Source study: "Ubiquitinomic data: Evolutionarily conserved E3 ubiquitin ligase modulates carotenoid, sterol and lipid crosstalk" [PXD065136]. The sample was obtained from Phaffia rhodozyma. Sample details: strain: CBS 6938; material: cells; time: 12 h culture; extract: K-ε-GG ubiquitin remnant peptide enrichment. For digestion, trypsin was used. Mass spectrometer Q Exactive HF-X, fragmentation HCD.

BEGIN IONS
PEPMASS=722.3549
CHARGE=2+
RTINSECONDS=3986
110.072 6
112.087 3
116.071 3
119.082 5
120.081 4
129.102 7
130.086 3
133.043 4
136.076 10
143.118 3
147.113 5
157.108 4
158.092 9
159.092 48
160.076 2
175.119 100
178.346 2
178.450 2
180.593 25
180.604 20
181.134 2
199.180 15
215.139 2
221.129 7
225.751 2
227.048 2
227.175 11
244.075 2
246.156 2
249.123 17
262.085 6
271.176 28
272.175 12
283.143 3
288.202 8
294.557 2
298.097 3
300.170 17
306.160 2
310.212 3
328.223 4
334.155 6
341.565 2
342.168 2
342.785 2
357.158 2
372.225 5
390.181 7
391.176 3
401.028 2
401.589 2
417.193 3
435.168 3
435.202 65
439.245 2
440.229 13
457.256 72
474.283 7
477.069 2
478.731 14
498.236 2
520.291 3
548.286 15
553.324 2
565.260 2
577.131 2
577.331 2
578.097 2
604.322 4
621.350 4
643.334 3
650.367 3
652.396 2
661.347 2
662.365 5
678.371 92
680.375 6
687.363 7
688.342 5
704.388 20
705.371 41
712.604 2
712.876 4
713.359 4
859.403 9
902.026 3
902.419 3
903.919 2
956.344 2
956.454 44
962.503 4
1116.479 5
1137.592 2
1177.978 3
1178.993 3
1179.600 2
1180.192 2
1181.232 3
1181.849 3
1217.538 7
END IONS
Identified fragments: 147.11 (y1 +K) | 498.24 (y4 +GMY) | 859.40 (y7 +PTY) | 956.45 (y8 +P) | 478.73 (y8(2+)) | 1116.48 (y9 +C[Carbamidomethyl]) | 1217.54 (y10 +T) | 227.18 (b2 +IL) | 328.22 (b3 +T) | 129.10 (y1-H2O) | 130.09 (y1-NH3) | 310.21 (b3-H2O) | 199.18 (a2) | 133.04 (immonium C(cam)) | 136.08 (immonium Y)
Best match: ILTC[Carbamidomethyl]PPTYGMYK
Assignment confidence: 90%
Also possible: none close
Elemental formula: C66H102N14O18S2; Theoretical neutral mass: 1442.6938 Da; Error: +1.0 ppm; Matched intensity: 15%; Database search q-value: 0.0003; From protein: histidinol-phosphate transaminase (A0A0F7SUF0); Position in protein: 125-136; Protein's organism: Phaffia rhodozyma; Order not shown by the fragments: P6-Y8, G9-Y11